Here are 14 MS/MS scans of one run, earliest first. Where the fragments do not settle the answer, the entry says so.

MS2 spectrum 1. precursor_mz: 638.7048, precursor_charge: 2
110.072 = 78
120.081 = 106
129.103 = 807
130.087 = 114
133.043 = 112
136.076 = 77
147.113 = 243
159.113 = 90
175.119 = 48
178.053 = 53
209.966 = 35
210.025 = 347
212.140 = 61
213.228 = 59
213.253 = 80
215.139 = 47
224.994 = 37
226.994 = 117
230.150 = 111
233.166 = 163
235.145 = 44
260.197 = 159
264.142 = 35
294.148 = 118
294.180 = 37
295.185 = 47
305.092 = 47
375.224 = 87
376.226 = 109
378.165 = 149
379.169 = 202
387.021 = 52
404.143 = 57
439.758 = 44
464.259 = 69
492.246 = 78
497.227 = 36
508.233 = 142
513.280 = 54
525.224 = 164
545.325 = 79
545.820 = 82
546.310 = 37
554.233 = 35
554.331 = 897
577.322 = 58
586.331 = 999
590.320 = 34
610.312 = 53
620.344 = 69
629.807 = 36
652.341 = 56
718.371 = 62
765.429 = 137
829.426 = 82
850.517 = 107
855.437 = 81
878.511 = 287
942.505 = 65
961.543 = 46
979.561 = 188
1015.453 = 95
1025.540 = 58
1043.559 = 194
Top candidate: SSGGDITQSGC(+57.02)UG
P(correct): 65%
Interpreted peaks:
226.994 → y2
387.021 → y3
404.143 → b5
133.043 → imm C(cam)

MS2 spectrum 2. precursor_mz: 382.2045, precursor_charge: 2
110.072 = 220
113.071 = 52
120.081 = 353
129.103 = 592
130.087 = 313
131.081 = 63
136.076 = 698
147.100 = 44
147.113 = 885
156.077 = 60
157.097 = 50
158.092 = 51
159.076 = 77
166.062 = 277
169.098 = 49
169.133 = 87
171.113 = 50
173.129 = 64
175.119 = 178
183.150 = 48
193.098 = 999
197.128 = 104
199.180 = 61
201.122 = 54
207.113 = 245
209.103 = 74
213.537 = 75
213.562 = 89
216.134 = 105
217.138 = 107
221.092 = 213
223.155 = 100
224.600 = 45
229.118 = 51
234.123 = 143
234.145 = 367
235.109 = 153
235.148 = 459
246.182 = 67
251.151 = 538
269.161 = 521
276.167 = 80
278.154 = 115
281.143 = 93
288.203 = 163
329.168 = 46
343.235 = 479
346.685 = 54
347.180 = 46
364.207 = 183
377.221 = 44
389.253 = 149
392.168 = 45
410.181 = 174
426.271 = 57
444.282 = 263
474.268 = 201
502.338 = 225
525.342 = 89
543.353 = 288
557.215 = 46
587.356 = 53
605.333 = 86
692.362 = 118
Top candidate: ASDLVMK
P(correct): 65%
Interpreted peaks:
147.113 → y1
278.154 → y2
377.221 → y3
605.333 → y5
692.362 → y6
346.685 → y6(2+)
159.076 → b2
129.103 → y1-H2O
130.087 → y1-NH3
131.081 → a2

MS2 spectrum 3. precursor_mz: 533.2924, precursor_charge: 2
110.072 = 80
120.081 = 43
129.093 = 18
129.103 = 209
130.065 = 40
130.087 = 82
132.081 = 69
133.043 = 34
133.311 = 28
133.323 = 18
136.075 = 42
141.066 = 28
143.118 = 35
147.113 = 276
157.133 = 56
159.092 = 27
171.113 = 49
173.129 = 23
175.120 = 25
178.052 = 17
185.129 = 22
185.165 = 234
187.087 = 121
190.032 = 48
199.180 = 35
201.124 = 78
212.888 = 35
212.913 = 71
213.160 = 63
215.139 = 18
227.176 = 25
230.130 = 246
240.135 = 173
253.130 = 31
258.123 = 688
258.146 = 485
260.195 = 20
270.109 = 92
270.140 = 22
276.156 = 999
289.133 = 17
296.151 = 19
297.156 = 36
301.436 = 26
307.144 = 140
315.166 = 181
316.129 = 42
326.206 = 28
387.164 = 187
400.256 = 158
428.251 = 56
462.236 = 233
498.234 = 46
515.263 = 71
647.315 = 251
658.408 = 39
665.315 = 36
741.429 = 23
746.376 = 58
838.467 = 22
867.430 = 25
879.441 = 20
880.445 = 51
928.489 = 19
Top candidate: no reliable match

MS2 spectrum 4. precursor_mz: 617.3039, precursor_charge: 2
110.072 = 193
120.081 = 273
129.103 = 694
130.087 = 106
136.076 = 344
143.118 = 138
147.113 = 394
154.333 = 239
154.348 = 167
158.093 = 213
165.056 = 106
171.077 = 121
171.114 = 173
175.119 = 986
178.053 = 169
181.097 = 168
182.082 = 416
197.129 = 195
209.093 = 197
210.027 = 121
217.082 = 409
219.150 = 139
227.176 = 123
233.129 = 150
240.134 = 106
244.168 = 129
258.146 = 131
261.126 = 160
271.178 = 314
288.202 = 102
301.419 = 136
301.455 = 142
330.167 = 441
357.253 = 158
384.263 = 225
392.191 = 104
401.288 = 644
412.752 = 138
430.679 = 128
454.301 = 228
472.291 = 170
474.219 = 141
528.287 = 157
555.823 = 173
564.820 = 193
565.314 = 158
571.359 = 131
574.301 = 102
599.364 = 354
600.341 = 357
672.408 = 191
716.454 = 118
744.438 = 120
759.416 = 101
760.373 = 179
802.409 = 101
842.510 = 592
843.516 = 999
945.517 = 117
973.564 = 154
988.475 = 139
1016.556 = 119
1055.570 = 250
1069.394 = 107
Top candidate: not identified

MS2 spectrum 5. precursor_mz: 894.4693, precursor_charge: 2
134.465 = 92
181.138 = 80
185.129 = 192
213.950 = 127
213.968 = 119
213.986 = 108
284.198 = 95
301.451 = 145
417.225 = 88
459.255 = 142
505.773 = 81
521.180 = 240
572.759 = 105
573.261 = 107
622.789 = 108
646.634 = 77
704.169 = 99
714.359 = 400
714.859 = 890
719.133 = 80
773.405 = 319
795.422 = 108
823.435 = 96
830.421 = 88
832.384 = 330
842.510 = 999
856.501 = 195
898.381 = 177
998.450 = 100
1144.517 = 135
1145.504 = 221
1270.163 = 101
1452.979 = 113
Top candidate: no confident match

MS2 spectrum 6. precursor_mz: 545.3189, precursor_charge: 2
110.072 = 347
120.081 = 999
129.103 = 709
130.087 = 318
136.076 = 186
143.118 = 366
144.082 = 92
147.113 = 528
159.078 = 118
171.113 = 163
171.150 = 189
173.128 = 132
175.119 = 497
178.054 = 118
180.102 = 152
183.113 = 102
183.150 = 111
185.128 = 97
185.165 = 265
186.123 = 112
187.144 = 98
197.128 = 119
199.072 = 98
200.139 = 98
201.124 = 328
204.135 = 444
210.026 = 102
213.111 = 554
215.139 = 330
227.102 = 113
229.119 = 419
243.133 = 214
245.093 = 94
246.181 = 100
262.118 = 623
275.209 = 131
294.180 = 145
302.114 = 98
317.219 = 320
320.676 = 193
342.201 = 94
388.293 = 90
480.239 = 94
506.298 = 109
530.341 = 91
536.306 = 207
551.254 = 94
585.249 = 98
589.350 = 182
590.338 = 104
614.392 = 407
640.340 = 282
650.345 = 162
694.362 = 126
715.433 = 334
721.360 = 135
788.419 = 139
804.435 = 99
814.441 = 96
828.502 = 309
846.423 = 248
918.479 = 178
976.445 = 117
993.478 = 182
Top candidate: FNITPEIKK
P(correct): 90%
Interpreted peaks:
147.113 → y1
275.209 → y2
388.293 → y3
614.392 → y5
715.433 → y6
262.118 → b2
129.103 → y1-H2O
130.087 → y1-NH3
245.093 → b2-NH3
120.081 → imm F

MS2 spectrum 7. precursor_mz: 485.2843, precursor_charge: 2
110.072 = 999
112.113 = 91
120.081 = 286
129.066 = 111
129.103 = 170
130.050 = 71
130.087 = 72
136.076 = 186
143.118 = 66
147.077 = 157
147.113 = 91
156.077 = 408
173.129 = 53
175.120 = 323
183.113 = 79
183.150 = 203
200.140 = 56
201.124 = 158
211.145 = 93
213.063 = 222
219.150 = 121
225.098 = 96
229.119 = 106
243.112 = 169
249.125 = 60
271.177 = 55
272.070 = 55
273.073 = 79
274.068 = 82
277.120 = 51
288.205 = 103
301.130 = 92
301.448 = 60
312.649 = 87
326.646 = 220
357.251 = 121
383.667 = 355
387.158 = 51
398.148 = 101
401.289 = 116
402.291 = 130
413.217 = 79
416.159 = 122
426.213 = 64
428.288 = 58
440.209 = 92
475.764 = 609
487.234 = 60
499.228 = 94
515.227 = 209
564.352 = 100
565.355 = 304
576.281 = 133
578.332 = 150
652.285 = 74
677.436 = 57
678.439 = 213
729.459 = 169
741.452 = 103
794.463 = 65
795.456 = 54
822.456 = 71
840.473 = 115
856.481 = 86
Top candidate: LDAELAPLK
P(correct): 80%
Interpreted peaks:
147.113 → y1
357.251 → y3
428.288 → y4
741.452 → y7
856.481 → y8
229.119 → b2
129.103 → y1-H2O
130.087 → y1-NH3
201.124 → a2

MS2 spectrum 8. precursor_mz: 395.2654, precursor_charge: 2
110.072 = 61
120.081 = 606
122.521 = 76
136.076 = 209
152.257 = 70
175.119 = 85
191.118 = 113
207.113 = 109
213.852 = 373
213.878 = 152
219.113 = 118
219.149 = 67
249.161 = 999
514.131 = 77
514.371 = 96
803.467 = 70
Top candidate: no peptide assigned

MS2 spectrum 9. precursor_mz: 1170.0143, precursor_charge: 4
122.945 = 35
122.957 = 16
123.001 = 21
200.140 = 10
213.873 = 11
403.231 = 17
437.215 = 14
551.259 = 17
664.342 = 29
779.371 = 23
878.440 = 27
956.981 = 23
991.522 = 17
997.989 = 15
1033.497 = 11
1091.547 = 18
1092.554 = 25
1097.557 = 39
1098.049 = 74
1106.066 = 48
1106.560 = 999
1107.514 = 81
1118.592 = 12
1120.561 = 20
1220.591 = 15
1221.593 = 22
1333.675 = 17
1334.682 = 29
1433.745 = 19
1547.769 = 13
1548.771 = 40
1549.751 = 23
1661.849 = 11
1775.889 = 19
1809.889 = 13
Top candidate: unknown

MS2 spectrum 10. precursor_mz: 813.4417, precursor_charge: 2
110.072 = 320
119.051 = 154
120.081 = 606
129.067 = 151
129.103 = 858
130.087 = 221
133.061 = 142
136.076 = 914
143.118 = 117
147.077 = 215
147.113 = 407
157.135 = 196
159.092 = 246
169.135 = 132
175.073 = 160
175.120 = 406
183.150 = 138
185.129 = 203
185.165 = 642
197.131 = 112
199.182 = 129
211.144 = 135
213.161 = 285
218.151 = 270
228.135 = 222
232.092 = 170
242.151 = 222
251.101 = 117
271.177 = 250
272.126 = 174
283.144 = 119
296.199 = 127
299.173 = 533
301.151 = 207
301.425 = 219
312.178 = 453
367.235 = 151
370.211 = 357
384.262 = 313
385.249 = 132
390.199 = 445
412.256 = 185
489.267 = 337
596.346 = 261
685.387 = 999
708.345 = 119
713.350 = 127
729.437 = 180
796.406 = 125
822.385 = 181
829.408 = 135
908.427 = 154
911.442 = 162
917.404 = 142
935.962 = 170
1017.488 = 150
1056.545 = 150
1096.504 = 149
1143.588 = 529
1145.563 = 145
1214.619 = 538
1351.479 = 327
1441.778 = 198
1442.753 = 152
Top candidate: no reliable match

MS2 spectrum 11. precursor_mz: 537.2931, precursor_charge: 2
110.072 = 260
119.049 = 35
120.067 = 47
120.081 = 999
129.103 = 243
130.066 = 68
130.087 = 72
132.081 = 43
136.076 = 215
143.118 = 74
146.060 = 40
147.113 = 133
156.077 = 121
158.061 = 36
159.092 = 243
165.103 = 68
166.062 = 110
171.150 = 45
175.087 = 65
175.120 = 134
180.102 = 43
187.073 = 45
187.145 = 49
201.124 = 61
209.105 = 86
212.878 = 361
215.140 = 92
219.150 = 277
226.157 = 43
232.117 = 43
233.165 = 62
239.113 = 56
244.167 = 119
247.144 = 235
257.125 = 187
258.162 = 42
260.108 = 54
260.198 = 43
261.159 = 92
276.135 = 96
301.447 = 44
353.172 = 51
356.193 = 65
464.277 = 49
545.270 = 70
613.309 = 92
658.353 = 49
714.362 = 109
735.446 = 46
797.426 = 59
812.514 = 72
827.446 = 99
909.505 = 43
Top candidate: no peptide assigned

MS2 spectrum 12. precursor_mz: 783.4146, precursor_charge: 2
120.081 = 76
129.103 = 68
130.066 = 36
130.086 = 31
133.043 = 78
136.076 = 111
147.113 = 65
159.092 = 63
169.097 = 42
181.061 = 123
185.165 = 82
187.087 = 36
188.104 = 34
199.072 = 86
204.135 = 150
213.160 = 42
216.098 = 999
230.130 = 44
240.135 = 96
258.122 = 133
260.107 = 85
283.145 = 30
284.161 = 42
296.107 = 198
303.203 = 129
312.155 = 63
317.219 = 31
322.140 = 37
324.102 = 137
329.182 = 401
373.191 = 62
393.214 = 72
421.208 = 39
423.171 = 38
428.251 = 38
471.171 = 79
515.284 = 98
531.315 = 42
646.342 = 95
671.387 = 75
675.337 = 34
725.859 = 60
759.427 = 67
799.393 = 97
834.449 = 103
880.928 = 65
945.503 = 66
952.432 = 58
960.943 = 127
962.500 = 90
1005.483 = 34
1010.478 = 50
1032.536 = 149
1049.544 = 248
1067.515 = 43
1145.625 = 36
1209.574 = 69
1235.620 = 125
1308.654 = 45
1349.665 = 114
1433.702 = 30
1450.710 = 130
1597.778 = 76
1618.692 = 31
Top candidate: unassigned

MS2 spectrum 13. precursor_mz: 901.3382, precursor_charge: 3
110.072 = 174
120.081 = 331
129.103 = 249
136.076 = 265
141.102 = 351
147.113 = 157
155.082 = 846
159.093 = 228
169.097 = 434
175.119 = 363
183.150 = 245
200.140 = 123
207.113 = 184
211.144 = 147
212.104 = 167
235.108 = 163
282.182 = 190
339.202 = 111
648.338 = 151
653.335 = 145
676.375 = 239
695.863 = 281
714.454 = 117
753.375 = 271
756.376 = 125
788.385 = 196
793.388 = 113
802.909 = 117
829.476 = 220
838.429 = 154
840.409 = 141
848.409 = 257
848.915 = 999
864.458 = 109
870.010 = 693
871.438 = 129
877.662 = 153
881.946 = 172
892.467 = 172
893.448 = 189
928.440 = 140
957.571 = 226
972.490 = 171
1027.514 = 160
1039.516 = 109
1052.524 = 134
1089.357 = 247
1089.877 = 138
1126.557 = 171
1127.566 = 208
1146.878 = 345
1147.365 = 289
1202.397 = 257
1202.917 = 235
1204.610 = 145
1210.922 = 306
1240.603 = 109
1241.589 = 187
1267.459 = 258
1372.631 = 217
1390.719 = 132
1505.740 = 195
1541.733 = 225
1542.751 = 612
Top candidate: no peptide assigned

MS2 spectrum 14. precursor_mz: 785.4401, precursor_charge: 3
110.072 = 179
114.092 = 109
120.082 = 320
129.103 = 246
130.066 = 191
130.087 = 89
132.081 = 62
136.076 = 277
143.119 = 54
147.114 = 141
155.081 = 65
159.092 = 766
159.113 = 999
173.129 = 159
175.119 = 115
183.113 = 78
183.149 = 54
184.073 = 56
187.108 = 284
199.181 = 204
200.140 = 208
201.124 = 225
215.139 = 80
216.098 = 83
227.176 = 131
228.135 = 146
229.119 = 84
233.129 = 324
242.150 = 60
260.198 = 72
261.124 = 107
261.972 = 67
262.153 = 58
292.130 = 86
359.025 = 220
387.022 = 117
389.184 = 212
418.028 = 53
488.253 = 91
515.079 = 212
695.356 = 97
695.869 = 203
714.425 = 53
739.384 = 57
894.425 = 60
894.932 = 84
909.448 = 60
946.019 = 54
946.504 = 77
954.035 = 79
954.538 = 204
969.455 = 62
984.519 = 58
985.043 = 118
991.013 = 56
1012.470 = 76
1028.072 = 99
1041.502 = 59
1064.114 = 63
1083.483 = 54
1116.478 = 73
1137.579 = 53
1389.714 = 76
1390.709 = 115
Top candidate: no peptide assigned

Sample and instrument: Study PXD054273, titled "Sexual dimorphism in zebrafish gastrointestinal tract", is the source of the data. Sample origin: Danio rerio. GI tract homogenized in 1% SDS with sonication; proteins run ~2 cm into 12% SDS-PAGE, in-gel reduction, alkylation and trypsin digestion; peptides extracted with formic acid/acetonitrile; label-free LC-MS/MS on Q Exactive HF. Sample details: material: gastrointestinal tract. Digestion of the proteins employed trypsin. MS2 spectra: HCD, acquired on Q Exactive HF.